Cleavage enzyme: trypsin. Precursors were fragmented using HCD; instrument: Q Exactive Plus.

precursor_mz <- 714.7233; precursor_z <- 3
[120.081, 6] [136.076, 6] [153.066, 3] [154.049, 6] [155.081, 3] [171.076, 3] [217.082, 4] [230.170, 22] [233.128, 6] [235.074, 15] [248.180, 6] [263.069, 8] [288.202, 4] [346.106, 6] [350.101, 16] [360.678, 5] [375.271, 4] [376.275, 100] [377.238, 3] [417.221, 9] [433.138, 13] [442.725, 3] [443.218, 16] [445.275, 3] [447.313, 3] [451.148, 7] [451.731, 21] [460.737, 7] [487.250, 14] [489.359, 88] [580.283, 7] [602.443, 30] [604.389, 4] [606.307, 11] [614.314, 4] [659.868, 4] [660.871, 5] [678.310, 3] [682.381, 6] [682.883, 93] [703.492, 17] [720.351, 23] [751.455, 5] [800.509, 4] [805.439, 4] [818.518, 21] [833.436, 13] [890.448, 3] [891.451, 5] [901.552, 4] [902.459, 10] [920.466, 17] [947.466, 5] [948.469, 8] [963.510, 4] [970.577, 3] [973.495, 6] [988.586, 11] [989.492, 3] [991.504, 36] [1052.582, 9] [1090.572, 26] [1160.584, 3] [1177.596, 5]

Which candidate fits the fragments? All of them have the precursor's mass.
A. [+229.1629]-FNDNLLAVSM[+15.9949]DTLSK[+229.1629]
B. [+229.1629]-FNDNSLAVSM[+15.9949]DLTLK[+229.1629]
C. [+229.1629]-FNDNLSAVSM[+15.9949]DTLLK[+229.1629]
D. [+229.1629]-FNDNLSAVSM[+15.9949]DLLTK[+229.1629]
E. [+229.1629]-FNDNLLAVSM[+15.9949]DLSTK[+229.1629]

C.

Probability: 0.99
Peak annotations: y1+ 376.275, y2+ 489.359, y3+ 602.443, y4+ 703.492, y5+ 818.518, y7+ 1052.582, b1+ 377.238, b3+ 606.307, b4+ 720.351, b5+ 833.436, b6+ 920.466, b7+ 991.504, b8+ 1090.572, b9+ 1177.596, y5-H2O+ 800.509, y6-CH4SO+ 901.552, y7-CH4SO+ 988.586, b6-H2O+ 902.459, b7-H2O+ 973.495, b9-NH3+ 1160.584, a5+ 805.439, a7+ 963.510, internal DT 217.082, internal SM[+15.9949] 235.074, internal M[+15.9949]D 263.069, internal SM[+15.9949]D 350.101, internal SM[+15.9949]DT 451.148, imm(F) 120.081, tag ion 230.170